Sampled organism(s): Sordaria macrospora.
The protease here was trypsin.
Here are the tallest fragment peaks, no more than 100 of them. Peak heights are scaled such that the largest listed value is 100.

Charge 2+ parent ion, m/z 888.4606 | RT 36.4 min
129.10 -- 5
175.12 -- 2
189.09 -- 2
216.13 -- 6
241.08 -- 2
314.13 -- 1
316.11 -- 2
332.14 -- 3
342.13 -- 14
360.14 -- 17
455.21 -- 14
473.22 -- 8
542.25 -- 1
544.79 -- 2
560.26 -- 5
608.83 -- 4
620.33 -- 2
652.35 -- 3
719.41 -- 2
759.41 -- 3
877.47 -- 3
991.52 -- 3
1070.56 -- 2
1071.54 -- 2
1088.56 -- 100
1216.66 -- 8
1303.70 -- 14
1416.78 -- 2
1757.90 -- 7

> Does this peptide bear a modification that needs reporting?
Yes. On the peptide: acetylation on the N-terminus.

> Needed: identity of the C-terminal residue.
R, that is, arginine.

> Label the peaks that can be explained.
[(175.12, "y1 +R"), (620.33, "y6"), (719.41, "y7 +V"), (877.47, "y9 +GT"), (991.52, "y10 +N"), (1088.56, "y11 +P"), (544.79, "y11^2+"), (1216.66, "y12 +K"), (608.83, "y12^2+"), (1303.70, "y13 +S"), (652.35, "y13^2+"), (1416.78, "y14 +L"), (759.41, "y15^2+ +T"), (360.14, "b3 +(ac)-TDT"), (473.22, "b4 +L"), (560.26, "b5 +S"), (1070.56, "y11-18"), (1071.54, "y11-17"), (241.08, "b2-18"), (342.13, "b3-18"), (455.21, "b4-18"), (542.25, "b5-18"), (332.14, "a3"), (216.13, "SK internal")]

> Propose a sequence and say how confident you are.
(ac)-TDTLSKPNGTVSSSAIR - very high